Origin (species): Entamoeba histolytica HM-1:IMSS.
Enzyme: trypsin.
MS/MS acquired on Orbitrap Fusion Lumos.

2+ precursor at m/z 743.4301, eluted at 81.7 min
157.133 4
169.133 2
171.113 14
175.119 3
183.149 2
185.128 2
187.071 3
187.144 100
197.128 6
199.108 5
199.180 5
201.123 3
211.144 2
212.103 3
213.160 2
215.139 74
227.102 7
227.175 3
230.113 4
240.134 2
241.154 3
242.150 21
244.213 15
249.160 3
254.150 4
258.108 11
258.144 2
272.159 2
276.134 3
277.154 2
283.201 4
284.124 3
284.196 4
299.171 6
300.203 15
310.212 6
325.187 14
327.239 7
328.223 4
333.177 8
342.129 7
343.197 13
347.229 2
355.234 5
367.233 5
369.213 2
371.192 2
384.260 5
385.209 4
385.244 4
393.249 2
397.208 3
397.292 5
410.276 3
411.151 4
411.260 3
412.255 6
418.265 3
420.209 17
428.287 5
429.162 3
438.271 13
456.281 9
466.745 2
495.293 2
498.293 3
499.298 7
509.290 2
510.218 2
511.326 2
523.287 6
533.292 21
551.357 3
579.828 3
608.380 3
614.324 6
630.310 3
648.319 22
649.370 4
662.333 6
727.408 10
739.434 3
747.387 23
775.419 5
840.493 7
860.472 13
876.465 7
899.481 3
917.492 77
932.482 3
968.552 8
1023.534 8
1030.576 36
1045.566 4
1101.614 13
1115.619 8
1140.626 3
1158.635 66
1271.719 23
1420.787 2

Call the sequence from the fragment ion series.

The precursor at m/z 743.4301 with charge 2+ has a neutral mass of 1484.846 Da.

y series (read from the C-terminus; start 19.018, water plus a proton):
y 333.177: +314.159 = a gap, perhaps K + W
y 420.209: +87.032 = S
y 533.292: +113.083 = L/I
y 648.319: +115.027 = D
y 747.387: +99.068 = V
y 860.472: +113.085 = L/I
y 917.492: +57.020 = G
y 1030.576: +113.084 = L/I
y 1101.614: +71.038 = A
y 1158.635: +57.021 = G
y 1271.719: +113.084 = L/I
Last y -> MH+ (whole peptide): 214.13 = a gap, perhaps L/I + T

b series, reading in from the N-terminus, initial value a proton (1.007):
b2 215.139: +214.132 = a gap, perhaps L/I + T
b3 328.223: +113.084 = L/I
b4 385.244: +57.021 = G
b5 456.281: +71.037 = A

Result: <gap 214.132>LGALGLVDLS<gap 314.159>, incomplete where a mass is shown. L is written for L/I.

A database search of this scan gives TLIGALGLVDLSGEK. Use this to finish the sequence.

TL weighs 214.132, for the gap of 214.132.
GEK weighs 314.159, for the gap of 314.159.
Its calculated mass is 1484.845 Da, and the precursor gives 1484.846.

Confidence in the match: 99%
Annotated peaks: 157.13 [internal-AL-CO]; 171.11 [internal-IG]; 185.13 [internal-AL]; 187.07 [internal-GE]; 187.14 [a2]; 197.13 [b2-H2O]; 199.18 [internal-LI-CO]; 201.12 [internal-LS]; 213.16 [internal-LV]; 215.14 [b2]; 227.18 [internal-LI]; 242.15 [internal-IGA]; 258.14 [y2-H2O]; 284.20 [internal-LIG]; 299.17 [internal-GALG]; 310.21 [b3-H2O]; 328.22 [b3]; 333.18 [y3]; 355.23 [internal-LIGA]; 367.23 [b4-H2O]; 385.21 [internal-GLVD]; 385.24 [b4]; 420.21 [y4]; 428.29 [a5]; 438.27 [b5-H2O]; 456.28 [b5]; 533.29 [y5]; 551.36 [b6-H2O]; 608.38 [b7-H2O]; 630.31 [y6-H2O]; 648.32 [y6]; 747.39 [y7]; 860.47 [y8]; 899.48 [y9-H2O]; 917.49 [y9]; 1030.58 [y10]; 1101.61 [y11]; 1140.63 [y12-H2O]; 1158.64 [y12]; 1271.72 [y13]